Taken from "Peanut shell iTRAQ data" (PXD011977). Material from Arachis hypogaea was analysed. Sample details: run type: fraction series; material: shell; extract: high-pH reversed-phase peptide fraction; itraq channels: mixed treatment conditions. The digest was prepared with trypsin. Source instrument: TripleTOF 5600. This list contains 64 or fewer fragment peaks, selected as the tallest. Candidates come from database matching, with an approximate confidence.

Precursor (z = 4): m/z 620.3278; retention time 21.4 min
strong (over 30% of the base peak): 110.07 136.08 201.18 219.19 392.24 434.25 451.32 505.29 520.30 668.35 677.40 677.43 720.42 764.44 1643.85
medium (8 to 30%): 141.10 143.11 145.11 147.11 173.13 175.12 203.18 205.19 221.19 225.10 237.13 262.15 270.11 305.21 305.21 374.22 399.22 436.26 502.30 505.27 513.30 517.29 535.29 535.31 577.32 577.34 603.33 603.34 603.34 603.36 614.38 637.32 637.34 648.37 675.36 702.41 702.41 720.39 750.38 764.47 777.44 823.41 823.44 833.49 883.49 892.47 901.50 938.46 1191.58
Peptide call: (+304.21)-MSNLIGFNM(+15.99)ETK(+304.21)PESR
How sure: 55%
Alternatives: nothing close
Observed mass: 2477.282 Da
Fragment matches:
262.15,y2
436.26,b1
505.27,b2-H2O
637.34,b3
502.30,y6-H2O++
175.12,y1